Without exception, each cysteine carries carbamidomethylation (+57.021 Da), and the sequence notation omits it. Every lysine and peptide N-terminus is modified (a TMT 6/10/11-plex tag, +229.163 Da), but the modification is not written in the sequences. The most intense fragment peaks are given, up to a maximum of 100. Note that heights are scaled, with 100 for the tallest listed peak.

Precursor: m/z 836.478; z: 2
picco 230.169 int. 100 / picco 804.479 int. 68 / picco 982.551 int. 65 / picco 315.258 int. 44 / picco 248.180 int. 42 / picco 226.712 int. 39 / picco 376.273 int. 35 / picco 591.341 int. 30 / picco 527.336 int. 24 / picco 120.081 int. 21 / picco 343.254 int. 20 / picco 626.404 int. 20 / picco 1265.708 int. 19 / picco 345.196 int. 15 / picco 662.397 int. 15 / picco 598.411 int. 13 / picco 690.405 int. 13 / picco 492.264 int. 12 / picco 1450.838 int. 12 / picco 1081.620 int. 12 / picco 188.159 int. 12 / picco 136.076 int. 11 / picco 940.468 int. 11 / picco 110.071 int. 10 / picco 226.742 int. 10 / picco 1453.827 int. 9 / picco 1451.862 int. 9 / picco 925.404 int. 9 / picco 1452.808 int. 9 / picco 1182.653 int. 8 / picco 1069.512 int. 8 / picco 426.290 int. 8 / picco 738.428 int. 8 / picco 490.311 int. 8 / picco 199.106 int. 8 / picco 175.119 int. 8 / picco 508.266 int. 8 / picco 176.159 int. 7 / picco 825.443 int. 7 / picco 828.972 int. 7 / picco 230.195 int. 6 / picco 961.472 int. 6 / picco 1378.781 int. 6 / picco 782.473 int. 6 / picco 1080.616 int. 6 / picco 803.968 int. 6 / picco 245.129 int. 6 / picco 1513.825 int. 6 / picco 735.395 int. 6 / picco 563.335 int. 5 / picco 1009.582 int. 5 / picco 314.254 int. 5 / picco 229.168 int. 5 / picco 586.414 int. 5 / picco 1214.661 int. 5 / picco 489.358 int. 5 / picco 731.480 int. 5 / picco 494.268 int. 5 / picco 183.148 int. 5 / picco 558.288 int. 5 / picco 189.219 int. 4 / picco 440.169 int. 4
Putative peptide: IM[Oxidation]TVPFFTNK 0.99
Formula: C73[13C]8H128N14[15N]2O19S; Cleavages seen: 7 of 9; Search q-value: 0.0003; Precursor neutral mass: 1670.941 Da
Fragment ions:
376.27	y_1
490.31	y_2
738.43	y_4
982.55	y_6
343.25	b_1
591.34	b_3
690.41	b_4
1081.62	b_7
1182.65	b_8
1265.71	y_9-CH4SO
426.29	b_2-CH4SO
527.34	b_3-CH4SO
626.40	b_4-CH4SO
315.26	a_1
563.34	a_3
804.48	p-CH4SO++
120.08	F immonium
230.17	cleaved tag

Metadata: In terms of species, the sample is from Arabidopsis thaliana. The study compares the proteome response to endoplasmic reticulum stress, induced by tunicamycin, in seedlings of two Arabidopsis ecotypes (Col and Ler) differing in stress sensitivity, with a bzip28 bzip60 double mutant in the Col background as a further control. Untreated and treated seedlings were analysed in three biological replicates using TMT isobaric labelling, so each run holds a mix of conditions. Sample details: material: whole seedlings. Proteins were subjected to digestion with trypsin. Instrument: Q Exactive; fragmentation: HCD.